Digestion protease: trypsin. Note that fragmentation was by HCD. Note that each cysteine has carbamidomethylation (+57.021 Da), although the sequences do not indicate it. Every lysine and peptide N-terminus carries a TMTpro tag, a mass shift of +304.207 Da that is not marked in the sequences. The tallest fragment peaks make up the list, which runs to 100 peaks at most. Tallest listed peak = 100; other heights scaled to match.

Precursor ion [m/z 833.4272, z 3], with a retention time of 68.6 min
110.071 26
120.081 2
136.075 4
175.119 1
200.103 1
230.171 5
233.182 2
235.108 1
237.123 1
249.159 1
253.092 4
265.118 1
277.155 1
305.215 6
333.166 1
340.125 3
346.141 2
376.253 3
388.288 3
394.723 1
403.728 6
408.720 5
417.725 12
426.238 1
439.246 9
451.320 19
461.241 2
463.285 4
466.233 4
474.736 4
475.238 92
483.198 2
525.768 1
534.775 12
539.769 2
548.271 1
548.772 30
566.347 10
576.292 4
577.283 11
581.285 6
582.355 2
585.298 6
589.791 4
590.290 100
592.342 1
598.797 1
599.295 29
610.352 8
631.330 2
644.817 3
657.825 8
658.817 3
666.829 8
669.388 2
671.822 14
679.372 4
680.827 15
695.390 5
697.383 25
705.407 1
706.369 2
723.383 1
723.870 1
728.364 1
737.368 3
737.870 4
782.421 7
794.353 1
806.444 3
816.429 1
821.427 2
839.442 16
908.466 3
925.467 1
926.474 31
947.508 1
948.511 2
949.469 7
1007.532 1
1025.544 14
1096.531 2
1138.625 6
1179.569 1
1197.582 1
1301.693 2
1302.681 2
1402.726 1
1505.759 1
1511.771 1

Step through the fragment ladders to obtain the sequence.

A neutral mass of 2497.260 Da follows from the precursor at m/z 833.4272 with charge 3+.

y fragments, read from the C-terminus, starting with one water and one proton (19.018):
y1 451.320: +432.302 = K(+304.21)
y2 566.347: +115.027 = D
y3 695.390: +129.043 = E
y4 782.421: +87.031 = S
y5 839.442: +57.021 = G
y6 926.474: +87.032 = S
y7 1025.544: +99.070 = V
y8 1138.625: +113.081 = L/I
y9 1301.693: +163.068 = Y
y10 1402.726: +101.033 = T
Last y ion to MH+: 1095.54 = an unresolved gap

b ladder, read from the N-terminal end, beginning with a proton (1.007):
b1 376.253: +375.246 = A with the terminal +304.21
b2 463.285: +87.032 = S
b3 610.352: +147.067 = F
b4 697.383: +87.031 = S
b6 949.469: +252.086 = perhaps D + H (order unknown)
b7 1096.531: +147.062 = F
b8 1197.582: +101.051 = T

That gives ASFS[gap 252.086]FTYLVSGSEDK; these steps do not settle the rest. Leu and Ile weigh the same, so both are written L.

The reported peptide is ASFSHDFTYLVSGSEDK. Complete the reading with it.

252.086 Da is HD, whose residues add up to 252.086.
The peptide's calculated mass is 2497.262 Da.

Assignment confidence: 99%
Fragment assignments:
Imm-H	110.071
Imm-F	120.081
Imm-Y	136.075
internal-SF	235.108
internal-TY-CO	237.123
internal-YL-CO	249.159
internal-HD	253.092
internal-TY	265.118
internal-YL	277.155
whole tag	305.215
internal-SHD	340.125
b1	376.253
b5-H2O(2+)	408.720
b5(2+)	417.725
y1	451.320
b2	463.285
b6-H2O(2+)	466.233
b6(2+)	475.238
b7-H2O(2+)	539.769
b7(2+)	548.772
y2	566.347
a3	582.355
b8-H2O(2+)	590.290
b3-H2O	592.342
b8(2+)	599.295
b3	610.352
a4	669.388
b9-H2O(2+)	671.822
b4-H2O	679.372
b9(2+)	680.827
y3	695.390
b4	697.383
b10-H2O(2+)	728.364
b10(2+)	737.368
b10(2+) isotope	737.870
y4	782.421
b5-H2O	816.429
y5-H2O	821.427
y5	839.442
y6-H2O	908.466
y6	926.474
b6	949.469
y7-H2O	1007.532
y7	1025.544
b7	1096.531
y8	1138.625
b8-H2O	1179.569
b8	1197.582
y9	1301.693
y10	1402.726